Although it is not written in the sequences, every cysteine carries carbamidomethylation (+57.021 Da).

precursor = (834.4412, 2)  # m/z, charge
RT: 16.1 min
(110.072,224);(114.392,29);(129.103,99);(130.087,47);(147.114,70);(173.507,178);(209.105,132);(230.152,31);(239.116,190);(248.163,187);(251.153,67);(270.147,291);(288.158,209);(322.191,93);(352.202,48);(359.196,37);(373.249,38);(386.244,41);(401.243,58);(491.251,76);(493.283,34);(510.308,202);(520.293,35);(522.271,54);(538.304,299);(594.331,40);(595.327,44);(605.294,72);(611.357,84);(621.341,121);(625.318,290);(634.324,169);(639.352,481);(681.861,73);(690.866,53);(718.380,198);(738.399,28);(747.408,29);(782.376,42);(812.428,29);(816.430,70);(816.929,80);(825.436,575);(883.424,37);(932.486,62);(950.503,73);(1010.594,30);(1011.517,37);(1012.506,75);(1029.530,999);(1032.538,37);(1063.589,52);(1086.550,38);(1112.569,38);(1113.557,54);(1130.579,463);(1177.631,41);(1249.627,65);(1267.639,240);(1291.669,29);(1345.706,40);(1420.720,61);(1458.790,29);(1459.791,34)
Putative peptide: SSLLHTPVDLNNETK
Probability correct: 99%
Modifications: none
Molecular formula: C71H118N20O26
Calculated monoisotopic mass: 1666.8526 Da
Mass error: +9.1 ppm
Backbone bonds with an ion: 11 of 14
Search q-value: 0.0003
Source protein: 5-methyltetrahydropteroyltriglutamate--homocysteine methyltransferase (MET6, P05694)
Location: 335-349
Observed mass: 1666.868 Da
Termini: one end was not made by the enzyme
Residues the ladder does not order: P7-D9
Assignments: 1029.530: y_9 | 825.436: parent-H2O 2+ | 639.352: b_6 | 1130.579: y_10 | 538.304: b_5 | 270.147: b_3-H2O | 625.318: y_11-H2O 2+ | 1267.639: y_11 | 110.072: imm(H) | 288.158: b_3 | 510.308: a_5 | 718.380: y_6 | 239.116: internal HT | 248.163: y_2 | 634.324: y_11 2+ | 621.341: b_6-H2O | 129.103: y_1-H2O | 611.357: a_6 | 491.251: y_4 | 1012.506: y_9-NH3 | 950.503: b_9 | 681.861: y_12-H2O 2+ | 605.294: y_5 | 147.114: y_1 | 251.153: internal LH | 1249.627: y_11-H2O | 1420.720: b_13 | 401.243: b_4 | 1113.557: y_10-NH3 | 690.866: y_12 2+ | 1063.589: b_10 | 352.202: internal LHT | 130.087: y_1-NH3 | 1177.631: b_11 | 373.249: a_4 | 1112.569: y_10-H2O | 359.196: y_3-H2O | 1011.517: y_9-H2O | 520.293: b_5-H2O | 230.152: y_2-H2O | 747.408: y_13 2+ | 1291.669: b_12 | 738.399: y_13-H2O 2+

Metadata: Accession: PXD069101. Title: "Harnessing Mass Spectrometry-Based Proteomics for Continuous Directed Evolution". Organism(s): Saccharomyces cerevisiae. The sample: method: nano C18 LC, Orbitrap Fusion DDA, label-free. Digestion of the proteins employed trypsin. Fragmented using HCD.